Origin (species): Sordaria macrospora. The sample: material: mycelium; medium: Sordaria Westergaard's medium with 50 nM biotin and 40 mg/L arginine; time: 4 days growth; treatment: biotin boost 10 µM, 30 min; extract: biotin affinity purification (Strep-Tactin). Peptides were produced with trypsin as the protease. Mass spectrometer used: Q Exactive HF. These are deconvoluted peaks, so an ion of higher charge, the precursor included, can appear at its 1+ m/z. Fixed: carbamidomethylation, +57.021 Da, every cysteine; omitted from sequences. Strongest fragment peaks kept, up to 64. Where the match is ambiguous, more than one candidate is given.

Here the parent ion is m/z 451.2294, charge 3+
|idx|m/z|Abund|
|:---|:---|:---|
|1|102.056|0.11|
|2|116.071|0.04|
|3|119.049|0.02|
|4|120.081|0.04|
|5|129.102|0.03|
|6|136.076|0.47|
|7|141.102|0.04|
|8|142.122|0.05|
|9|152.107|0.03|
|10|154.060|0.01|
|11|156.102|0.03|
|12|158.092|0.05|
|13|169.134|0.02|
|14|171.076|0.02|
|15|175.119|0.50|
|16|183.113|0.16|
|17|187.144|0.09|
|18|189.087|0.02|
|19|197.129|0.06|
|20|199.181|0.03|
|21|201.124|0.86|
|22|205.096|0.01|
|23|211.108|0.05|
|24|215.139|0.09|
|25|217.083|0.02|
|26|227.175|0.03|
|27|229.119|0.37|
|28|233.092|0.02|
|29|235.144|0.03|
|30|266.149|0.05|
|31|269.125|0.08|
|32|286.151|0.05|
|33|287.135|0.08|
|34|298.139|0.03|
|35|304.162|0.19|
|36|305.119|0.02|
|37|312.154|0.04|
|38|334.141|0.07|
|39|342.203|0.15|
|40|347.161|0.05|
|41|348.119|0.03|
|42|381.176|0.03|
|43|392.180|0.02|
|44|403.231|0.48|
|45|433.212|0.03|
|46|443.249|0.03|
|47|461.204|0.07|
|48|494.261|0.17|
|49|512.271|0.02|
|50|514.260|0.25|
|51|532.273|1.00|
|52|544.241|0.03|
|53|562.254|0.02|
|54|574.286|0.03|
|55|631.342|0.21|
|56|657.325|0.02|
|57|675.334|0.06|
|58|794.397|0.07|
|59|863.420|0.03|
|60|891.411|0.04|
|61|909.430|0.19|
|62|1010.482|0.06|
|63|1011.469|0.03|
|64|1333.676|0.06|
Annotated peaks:
175.119,y1 +R
304.162,y2 +E
403.231,y3 +V
532.273,y4 +E
631.342,y5 +V
909.430,y7 +S[+27.9949]Y
1010.482,y8 +T
229.119,b2 +DL
342.203,b3 +L
443.249,b4 +T
158.092,y1-17
286.151,y2-18
287.135,y2-17
514.260,y4-18
211.108,b2-18
201.124,a2
187.144,int. LT-28
189.087,int. TS[+27.9949]-28
197.129,int. LT-18
199.181,int. LL-28
215.139,int. LT
217.083,int. TS[+27.9949]
227.175,int. LL
392.180,int. YVE
102.056,Imm-E
136.076,Imm-Y
Call: DLLTS[+27.9949]YVEVER
Assignment confidence: probable
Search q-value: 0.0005 | Protein: Biotin carboxylase (SMACR_09567, A0A8S8ZG96) | Location: 922-932 | Residues whose order the peaks leave open: D1-L2, S5-Y6